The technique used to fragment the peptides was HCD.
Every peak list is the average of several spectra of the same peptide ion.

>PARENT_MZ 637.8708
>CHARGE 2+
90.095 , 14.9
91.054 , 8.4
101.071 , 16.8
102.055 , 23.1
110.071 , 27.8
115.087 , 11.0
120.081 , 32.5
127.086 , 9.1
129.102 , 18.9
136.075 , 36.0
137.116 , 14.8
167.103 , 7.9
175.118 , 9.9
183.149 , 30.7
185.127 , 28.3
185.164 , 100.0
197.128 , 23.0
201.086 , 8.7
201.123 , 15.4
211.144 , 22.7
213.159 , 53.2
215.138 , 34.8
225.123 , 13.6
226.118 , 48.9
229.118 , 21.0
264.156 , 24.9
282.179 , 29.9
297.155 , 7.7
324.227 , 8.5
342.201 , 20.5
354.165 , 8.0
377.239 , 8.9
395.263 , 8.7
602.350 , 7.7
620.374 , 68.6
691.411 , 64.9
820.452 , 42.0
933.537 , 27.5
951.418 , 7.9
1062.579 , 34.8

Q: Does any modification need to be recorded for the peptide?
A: Yes (a heavy SILAC label on R11).

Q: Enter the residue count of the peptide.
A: 11 amino acid residues.

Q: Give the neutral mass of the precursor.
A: The calculation (m/z − 1.00728) × 2 returns 1273.727 Da.

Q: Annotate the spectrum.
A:
- 185.16: a2
- 620.37: y5
- 691.41: y6
- 213.16: b2
- 226.12: internal PQ
- 820.45: y7
- 1062.58: y9
- 183.15: internal LP-CO
- 282.18: y2
- 185.13: y1
- 933.54: y8
- 102.06: E immonium
- 211.14: internal LP
- 229.12: internal VE
- 342.20: b3
- 101.07: Q immonium
- 201.12: internal VE-CO
- 395.26: y3
- 201.09: internal EA
- 297.16: internal APQ

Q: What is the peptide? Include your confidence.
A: {"IVELEAPQLPR(+10.01)": "99%"}